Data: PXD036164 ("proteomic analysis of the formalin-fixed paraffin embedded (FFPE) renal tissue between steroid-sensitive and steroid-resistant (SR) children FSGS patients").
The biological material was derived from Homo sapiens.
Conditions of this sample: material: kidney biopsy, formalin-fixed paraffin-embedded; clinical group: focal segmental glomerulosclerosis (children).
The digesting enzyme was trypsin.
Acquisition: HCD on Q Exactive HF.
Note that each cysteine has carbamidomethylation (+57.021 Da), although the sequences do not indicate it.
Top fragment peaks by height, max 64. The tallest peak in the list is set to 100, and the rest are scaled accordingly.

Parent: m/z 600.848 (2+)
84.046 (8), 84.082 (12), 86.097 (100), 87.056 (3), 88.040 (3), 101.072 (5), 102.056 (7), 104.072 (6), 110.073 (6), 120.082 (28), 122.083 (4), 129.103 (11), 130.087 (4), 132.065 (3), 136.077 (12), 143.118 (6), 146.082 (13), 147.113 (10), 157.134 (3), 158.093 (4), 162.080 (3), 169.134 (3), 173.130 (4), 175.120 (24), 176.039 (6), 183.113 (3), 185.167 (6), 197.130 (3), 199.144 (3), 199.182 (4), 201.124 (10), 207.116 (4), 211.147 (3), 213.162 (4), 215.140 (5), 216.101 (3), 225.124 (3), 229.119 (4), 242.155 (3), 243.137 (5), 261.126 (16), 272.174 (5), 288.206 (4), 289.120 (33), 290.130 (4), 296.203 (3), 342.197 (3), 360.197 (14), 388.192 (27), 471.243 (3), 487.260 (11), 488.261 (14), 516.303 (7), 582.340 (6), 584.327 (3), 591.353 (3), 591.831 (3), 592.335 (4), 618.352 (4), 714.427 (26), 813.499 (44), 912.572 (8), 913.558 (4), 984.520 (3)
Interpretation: (+27.99)-M(+15.99)LVVLLQANR
Probability correct: 90%
PTMs: formylation on the N-terminus and oxidation on M1; Explained intensity: 62%; Protein's organism: Homo sapiens; Measured neutral mass: 1199.681 Da
Peak assignments: imm(L/I) = 86.097, y7 = 813.499, b2 = 289.120, b3 = 388.192, y6 = 714.427, y1 = 175.120, a2 = 261.126, y4 = 488.261, y3 = 360.197, b4 = 487.260, imm(Q-NH3) = 84.046, y8 = 912.572, b5-H2O = 582.340, b1 = 176.039, internal LV-CO = 185.167, imm(Q) = 101.072, internal LV = 213.162, prec-NH3²⁺ = 592.335, y1-NH3 = 158.093, b2-CH4SO = 225.124, prec-H2O²⁺ = 591.831, imm(N) = 87.056, internal VV = 199.144